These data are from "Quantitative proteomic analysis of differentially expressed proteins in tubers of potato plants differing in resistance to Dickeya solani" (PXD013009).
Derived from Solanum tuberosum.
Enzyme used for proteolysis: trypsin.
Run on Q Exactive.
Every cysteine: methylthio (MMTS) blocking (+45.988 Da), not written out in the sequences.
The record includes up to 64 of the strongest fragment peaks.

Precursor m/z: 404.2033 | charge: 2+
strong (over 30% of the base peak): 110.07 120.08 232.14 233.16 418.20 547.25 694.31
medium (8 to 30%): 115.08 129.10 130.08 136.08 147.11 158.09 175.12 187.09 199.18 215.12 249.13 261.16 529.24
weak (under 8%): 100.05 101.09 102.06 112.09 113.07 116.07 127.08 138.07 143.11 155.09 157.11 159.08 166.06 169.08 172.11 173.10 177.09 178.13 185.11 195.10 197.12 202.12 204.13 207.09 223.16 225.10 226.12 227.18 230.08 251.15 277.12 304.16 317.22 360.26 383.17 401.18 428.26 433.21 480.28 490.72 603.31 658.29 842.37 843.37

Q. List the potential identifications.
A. LFEGEGR
ID confidence: 0.98

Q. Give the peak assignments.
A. immonium F = 120.08, y5 = 547.25, a2 = 233.16, y4 = 418.20, y6 = 694.31, y2 = 232.14, y5-H2O = 529.24, y1 = 175.12, y1-NH3 = 158.09, b2 = 261.16, y1-H2O = 157.11, immonium R-NH3 = 112.09, y4-NH3 = 401.18

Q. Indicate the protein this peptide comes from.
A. Glutathione reductase (KY290_037800, A0ABQ7TX71), residues 138 to 144; number of other genes with the same peptide: 1.

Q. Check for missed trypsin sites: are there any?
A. None.